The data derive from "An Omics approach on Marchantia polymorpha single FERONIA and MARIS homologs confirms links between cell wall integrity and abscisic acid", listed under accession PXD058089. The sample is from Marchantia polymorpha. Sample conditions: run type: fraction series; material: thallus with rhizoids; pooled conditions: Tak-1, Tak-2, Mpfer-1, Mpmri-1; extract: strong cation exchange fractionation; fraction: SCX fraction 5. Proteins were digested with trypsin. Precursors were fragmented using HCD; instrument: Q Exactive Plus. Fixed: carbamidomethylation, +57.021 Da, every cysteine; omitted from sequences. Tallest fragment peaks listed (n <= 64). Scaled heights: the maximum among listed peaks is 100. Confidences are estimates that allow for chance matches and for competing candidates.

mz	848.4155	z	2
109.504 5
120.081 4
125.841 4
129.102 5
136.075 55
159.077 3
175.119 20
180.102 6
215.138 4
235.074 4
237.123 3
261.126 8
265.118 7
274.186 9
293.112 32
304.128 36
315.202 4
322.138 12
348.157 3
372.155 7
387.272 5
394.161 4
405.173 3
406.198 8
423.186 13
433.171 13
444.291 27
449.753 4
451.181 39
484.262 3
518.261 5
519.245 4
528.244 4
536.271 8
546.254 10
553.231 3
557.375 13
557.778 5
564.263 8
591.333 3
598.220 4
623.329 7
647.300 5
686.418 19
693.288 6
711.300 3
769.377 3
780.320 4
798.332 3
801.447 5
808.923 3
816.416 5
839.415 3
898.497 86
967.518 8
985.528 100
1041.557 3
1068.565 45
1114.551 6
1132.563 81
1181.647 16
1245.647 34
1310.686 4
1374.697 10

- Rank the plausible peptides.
  * GTYEIM(+15.99)SPDEIGLVR, near certain

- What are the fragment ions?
  y1 175.119 | y2 274.186 | y3 387.272 | y4 444.291 | y5 557.375 | y6 686.418 | y7 801.447 | y8 898.497 | y8 2+ 449.753 | y9 985.528 | y10 1132.563 | y11 1245.647 | y11 2+ 623.329 | y12 1374.697 | y13 2+ 769.377 | b2 159.077 | b3 322.138 | b4 451.181 | b5 564.263 | b6 711.300 | b7 798.332 | y9-H2O 967.518 | y9-H2O 2+ 484.262 | y10-CH4SO 1068.565 | y10-H2O 1114.551 | y10-H2O 2+ 557.778 | y11-CH4SO 1181.647 | y11-CH4SO 2+ 591.333 | y12-CH4SO 1310.686 | b3-H2O 304.128 | b4-H2O 433.171 | b5-H2O 546.254 | b6-CH4SO 647.300 | b6-H2O 693.288 | b7-H2O 780.320 | a4 423.186 | a5 536.271 | precursor-CH4SO 2+ 816.416 | precursor-H2O 2+ 839.415 | int M(+15.99)S 235.074 | int TY-CO 237.123 | int IM(+15.99) 261.126 | int TY 265.118 | int YE 293.112 | int IM(+15.99)S 348.157 | int TYE 394.161 | int YEI 406.198 | int YEIM(+15.99) 553.231 | immonium Y 136.075

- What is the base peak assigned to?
  m/z 985.528 = y9; the last 9 residues (SPDEIGLVR), charge 1+.